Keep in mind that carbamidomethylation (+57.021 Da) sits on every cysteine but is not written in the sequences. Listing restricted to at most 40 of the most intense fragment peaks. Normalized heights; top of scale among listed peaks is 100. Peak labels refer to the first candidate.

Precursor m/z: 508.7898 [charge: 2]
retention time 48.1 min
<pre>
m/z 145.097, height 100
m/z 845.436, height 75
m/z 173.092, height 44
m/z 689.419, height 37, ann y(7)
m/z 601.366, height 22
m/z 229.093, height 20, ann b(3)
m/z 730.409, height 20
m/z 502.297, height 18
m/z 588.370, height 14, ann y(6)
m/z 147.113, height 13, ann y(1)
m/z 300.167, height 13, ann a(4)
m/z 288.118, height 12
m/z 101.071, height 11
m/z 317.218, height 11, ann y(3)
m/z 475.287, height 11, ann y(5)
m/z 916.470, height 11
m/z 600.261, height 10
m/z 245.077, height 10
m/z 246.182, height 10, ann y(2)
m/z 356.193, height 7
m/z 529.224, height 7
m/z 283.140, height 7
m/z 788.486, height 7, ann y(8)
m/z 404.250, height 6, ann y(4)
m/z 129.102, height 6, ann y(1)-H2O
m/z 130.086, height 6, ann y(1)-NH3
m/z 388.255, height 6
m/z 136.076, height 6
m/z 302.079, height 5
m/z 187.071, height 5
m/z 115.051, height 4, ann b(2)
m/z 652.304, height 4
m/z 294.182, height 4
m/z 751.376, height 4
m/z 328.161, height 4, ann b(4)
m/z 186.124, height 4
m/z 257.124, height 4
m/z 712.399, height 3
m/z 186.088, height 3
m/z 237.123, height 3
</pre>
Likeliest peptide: GGNVTLASAVK
Confidence in the match: 99%
Modifications: none | Molecular formula: C43H77N13O15 | Monoisotopic mass: 1015.5662 Da | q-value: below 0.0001 | Species: Liquorilactobacillus hordei | Stretches of unproven order: none

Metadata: Sample conditions: organism: Liquorilactobacillus hordei; strain: TMW 1.1822; material: whole culture cells; treatment: none (single culture); time: 10 hour; medium: water kefir medium. Peptides were generated by digestion with trypsin. How were the spectra acquired? On Q Exactive HF, using HCD.